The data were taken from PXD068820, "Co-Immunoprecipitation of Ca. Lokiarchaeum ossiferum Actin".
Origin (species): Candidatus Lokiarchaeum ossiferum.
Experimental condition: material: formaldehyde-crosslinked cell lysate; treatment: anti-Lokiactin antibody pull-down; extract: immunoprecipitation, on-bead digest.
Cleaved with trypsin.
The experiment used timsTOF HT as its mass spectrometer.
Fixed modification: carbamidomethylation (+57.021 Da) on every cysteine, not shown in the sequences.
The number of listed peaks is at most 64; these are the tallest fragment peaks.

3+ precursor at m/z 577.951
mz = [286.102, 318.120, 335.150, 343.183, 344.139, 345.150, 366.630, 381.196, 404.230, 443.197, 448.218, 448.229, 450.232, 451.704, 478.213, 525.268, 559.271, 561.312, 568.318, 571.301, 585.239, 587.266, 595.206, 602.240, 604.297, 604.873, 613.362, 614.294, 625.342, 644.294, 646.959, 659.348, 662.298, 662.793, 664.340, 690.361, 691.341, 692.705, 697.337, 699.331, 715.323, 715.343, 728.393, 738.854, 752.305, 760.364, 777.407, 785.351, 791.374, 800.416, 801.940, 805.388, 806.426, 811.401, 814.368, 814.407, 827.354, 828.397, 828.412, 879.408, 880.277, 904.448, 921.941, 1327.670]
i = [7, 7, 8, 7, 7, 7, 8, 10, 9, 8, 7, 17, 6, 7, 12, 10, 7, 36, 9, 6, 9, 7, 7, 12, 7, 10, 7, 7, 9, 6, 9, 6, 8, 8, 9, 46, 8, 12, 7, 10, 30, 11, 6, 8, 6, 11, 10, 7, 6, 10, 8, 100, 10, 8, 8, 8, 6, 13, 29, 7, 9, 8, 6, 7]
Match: ITQEDGALVDEILCR [fairly high, 90%]
Elemental formula: C72H122N20O27S; Monoisotopic mass: 1730.8509 Da; Bonds covered: 9 of 14; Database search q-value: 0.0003; Protein: CoB--CoM heterodisulfide reductase iron-sulfur subunit A (NEF87_004621, A0ABY6HYB2); Position in protein: 398-412; Precursor neutral mass: 1730.831 Da; Order not fixed by the main ion series: I1-D5, C14-R15
Assigned peaks:
y2-NH3 318.120
y2 335.150
y3 448.229
a5 559.271
y4 561.312
b5 587.266
b6 644.294
y5 690.361
b7 715.323
a8 800.416
y6 805.388
b8 828.412
y7 904.448